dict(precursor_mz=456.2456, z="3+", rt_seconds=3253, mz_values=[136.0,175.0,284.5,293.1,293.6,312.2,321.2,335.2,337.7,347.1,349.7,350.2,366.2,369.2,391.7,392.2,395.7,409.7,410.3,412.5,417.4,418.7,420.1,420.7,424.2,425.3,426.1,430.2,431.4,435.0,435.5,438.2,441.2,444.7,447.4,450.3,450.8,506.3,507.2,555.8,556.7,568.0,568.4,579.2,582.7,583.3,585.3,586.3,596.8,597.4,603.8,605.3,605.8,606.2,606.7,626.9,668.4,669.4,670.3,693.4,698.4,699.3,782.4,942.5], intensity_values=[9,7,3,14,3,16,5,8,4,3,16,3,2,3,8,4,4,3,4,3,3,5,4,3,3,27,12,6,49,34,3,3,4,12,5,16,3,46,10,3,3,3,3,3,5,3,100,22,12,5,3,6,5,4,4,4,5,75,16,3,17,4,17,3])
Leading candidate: [TMTpro]-SNYLC[Carbamidomethyl]LHR, 0.99
Molecular formula: C53[13C]7H96N16[15N]2O16S
Precursor error: +0.1 ppm
Intensity explained: 69%
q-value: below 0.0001
Measured neutral mass: 1365.715 Da
Fragment assignments: 175.0 (y1+); 312.2 (y2+); 425.3 (y3+); 585.3 (y4+); 293.1 (y4++); 698.4 (y5+); 349.7 (y5++); 431.4 (y6++); 506.3 (b2+); 669.4 (b3+); 782.4 (b4+); 391.7 (b4++); 942.5 (b5+); 596.8 (b7++); 450.3 (precursor-H2O+++); 136.0 (immonium Y); 507.2 (b2+ isotope); 586.3 (y4+ isotope); 670.3 (b3+ isotope); 699.3 (y5+ isotope)

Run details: The biological source of the sample is Streptomyces formicae. Sample details: material: whole-cell biomass; medium: SFM agar; time: 5 days growth. The protease used was trypsin. Peptides were fragmented with CID and the spectra were recorded on Orbitrap Eclipse. Expect fragment mass errors of up to 0.5 m/z.